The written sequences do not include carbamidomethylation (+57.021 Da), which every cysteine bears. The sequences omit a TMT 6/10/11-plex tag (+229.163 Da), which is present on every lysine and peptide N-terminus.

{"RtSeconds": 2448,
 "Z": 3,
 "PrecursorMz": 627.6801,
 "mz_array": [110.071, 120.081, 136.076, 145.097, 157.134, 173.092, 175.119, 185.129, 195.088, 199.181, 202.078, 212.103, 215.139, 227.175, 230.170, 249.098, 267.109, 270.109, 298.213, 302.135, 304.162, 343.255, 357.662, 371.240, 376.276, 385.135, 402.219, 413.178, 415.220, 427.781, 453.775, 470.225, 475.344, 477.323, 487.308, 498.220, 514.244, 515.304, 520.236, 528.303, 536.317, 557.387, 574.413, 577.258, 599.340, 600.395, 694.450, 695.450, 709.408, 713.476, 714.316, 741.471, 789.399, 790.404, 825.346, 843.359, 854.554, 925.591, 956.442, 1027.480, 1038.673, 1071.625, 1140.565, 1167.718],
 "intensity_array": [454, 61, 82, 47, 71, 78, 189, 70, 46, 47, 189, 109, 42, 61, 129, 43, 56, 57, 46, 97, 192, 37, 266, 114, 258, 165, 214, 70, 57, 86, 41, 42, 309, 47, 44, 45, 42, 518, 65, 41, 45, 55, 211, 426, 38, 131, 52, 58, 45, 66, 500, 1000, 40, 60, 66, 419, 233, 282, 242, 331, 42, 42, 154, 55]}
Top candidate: GDLIIIAIEHGSEER (0.99)
Neutral mass: 1880.018 Da
Order not fixed by the main ion series: G1-D2, S12-E13
Matched peaks:
110.071  imm H
157.134  int. IA-CO
175.119  y1
185.129  int. IA
195.088  int. HG
199.181  int. LI-CO
227.175  int. LI
230.170  cleaved tag
249.098  int. EH-H2O
267.109  int. EH
298.213  int. IIA
304.162  y2
357.662  y6 2+
402.219  b2
413.178  y7-H2O 2+
487.308  a3
514.244  y9 2+
515.304  b3
520.236  y4
577.258  y5
713.476  a5
714.316  y6
741.471  b5
825.346  y7-H2O
843.359  y7
854.554  b6
925.591  b7
956.442  y8
1027.480  y9
1038.673  b8
1140.565  y10
1167.718  b9

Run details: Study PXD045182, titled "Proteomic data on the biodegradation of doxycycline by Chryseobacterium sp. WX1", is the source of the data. Derived from Chryseobacterium sp. P567. Recorded for this sample: strain: WX1; material: cells; time: 24 h; medium: doxycycline degradation medium. Digestion was done with trypsin. Run on Orbitrap Exploris 480, fragmented with HCD.